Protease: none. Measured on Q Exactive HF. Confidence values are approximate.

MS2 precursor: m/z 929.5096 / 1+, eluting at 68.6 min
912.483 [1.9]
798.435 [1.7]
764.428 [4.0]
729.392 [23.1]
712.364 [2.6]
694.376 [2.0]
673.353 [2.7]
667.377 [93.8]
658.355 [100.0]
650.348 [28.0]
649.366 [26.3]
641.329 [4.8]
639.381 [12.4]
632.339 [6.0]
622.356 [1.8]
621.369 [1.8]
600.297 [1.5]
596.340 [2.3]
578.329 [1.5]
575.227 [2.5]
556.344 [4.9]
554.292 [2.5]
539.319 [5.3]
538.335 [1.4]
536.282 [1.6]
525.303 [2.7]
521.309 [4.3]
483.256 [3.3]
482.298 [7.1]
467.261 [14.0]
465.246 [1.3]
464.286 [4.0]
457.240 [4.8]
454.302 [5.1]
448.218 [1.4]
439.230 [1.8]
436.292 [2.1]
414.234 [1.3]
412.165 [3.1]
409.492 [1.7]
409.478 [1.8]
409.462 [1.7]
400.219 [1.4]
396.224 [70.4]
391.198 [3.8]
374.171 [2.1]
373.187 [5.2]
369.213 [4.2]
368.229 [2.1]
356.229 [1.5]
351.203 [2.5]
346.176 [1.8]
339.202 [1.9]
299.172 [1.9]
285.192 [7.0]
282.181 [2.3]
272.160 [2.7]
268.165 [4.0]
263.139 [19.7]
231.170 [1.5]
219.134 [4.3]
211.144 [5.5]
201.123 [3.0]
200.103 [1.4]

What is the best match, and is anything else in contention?
SLAPIGQPF (confidence 0.99)

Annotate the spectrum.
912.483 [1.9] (parent-17)
798.435 [1.7] (?)
764.428 [4.0] (b8)
729.392 [23.1] (y7)
712.364 [2.6] (y7-17)
694.376 [2.0] (?)
673.353 [2.7] (?)
667.377 [93.8] (b7)
658.355 [100.0] (y6)
650.348 [28.0] (b7-17)
649.366 [26.3] (b7-18)
641.329 [4.8] (y6-17)
639.381 [12.4] (a7)
632.339 [6.0] (?)
622.356 [1.8] (?)
621.369 [1.8] (?)
600.297 [1.5] (?)
596.340 [2.3] (?)
578.329 [1.5] (?)
575.227 [2.5] (?)
556.344 [4.9] (?)
554.292 [2.5] (?)
539.319 [5.3] (b6)
538.335 [1.4] (?)
536.282 [1.6] (?)
525.303 [2.7] (?)
521.309 [4.3] (b6-18)
483.256 [3.3] (?)
482.298 [7.1] (b5)
467.261 [14.0] (?)
465.246 [1.3] (?)
464.286 [4.0] (b5-18)
457.240 [4.8] (?)
454.302 [5.1] (a5)
448.218 [1.4] (y4)
439.230 [1.8] (?)
436.292 [2.1] (?)
414.234 [1.3] (?)
412.165 [3.1] (?)
409.492 [1.7] (?)
409.478 [1.8] (?)
409.462 [1.7] (?)
400.219 [1.4] (?)
396.224 [70.4] (internal PIGQ)
391.198 [3.8] (y3)
374.171 [2.1] (?)
373.187 [5.2] (y3-18)
369.213 [4.2] (b4)
368.229 [2.1] (?)
356.229 [1.5] (?)
351.203 [2.5] (b4-18)
346.176 [1.8] (?)
339.202 [1.9] (internal APIG)
299.172 [1.9] (internal IGQ)
285.192 [7.0] (?)
282.181 [2.3] (internal LAP)
272.160 [2.7] (b3)
268.165 [4.0] (internal PIG)
263.139 [19.7] (y2)
231.170 [1.5] (?)
219.134 [4.3] (?)
211.144 [5.5] (internal PI)
201.123 [3.0] (b2)
200.103 [1.4] (?)

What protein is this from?
Pumilio homolog 2 (PUM2, Q8TB72, Homo sapiens), residues 601 to 609.

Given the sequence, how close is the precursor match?
m/z calculated: 929.5091. Resulting error: +0.5 ppm.

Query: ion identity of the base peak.
For m/z 658.355, the assignment is y6: the last 6 residues (PIGQPF), charge 1+.